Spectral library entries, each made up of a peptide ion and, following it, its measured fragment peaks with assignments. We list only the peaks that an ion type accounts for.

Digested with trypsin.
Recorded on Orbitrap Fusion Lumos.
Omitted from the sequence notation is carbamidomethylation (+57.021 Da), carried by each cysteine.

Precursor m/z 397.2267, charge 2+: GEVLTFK
102.055 Th / 17 <immonium E>
120.081 Th / 21 <immonium F>
129.102 Th / 41 <y1-18>
130.086 Th / 16 <y1-17>
147.113 Th / 65 <y1>
159.076 Th / 100 <a2>
185.164 Th / 21 <int(VL-28)>
187.071 Th / 71 <b2>
187.144 Th / 9 <int(LT-28)>
197.128 Th / 9 <int(LT-18)>
213.160 Th / 20 <int(VL)>
215.138 Th / 10 <int(LT)>
221.128 Th / 23 <int(TF-28)>
249.123 Th / 8 <int(TF)>
276.171 Th / 10 <y2-18>
294.181 Th / 73 <y2>
296.196 Th / 18 <int(VLT-18)>
314.207 Th / 17 <int(VLT)>
395.227 Th / 75 <y3>
490.306 Th / 8 <y4-18>
508.311 Th / 63 <y4>
607.378 Th / 52 <y5>
Match probability: 98%

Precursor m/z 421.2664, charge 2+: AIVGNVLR
157.133 Th / 76 <a2>
158.091 Th / 2 <y1-17>
175.119 Th / 16 <y1>
185.128 Th / 22 <b2>
271.140 Th / 10 <int(VGN)>
271.174 Th / 5 <y2-17>
288.203 Th / 5 <y2>
387.271 Th / 4 <y3>
501.310 Th / 5 <y4>
541.310 Th / 3 <y5-17>
558.334 Th / 65 <y5>
657.402 Th / 100 <y6>
Match probability: 99%

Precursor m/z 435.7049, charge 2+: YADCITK
129.102 Th / 8 <y1-18>
130.086 Th / 4 <y1-17>
133.043 Th / 3 <immonium C(cam)>
136.075 Th / 100 <immonium Y>
147.112 Th / 8 <y1>
207.112 Th / 25 <a2>
230.149 Th / 3 <y2-18>
235.106 Th / 7 <b2>
248.160 Th / 14 <y2>
347.101 Th / 12 <int(ADC)>
361.246 Th / 4 <y3>
389.149 Th / 4 <int(DCI)>
490.197 Th / 4 <int(DCIT)>
521.274 Th / 8 <y4>
619.271 Th / 2 <y5-17>
636.300 Th / 23 <y5>
707.338 Th / 33 <y6>
Match probability: 99%

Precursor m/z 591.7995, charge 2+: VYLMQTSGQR
101.071 Th / 3 <immonium Q>
104.052 Th / 2 <immonium M>
136.075 Th / 35 <immonium Y>
175.118 Th / 10 <y1>
235.143 Th / 59 <a2>
245.130 Th / 5 <b2-18>
249.159 Th / 9 <int(YL-28)>
260.105 Th / 3 <int(MQ)>
263.138 Th / 65 <b2>
277.154 Th / 5 <int(YL)>
329.668 Th / 3 <y6-18^2+>
360.200 Th / 6 <y3>
376.223 Th / 18 <b3>
447.230 Th / 9 <y4>
548.279 Th / 36 <y5>
658.328 Th / 4 <y6-18>
659.316 Th / 9 <y6-17>
676.337 Th / 55 <y6>
789.371 Th / 3 <y7-18>
807.376 Th / 100 <y7>
920.459 Th / 93 <y8>
1083.526 Th / 11 <y9>
Match probability: 99%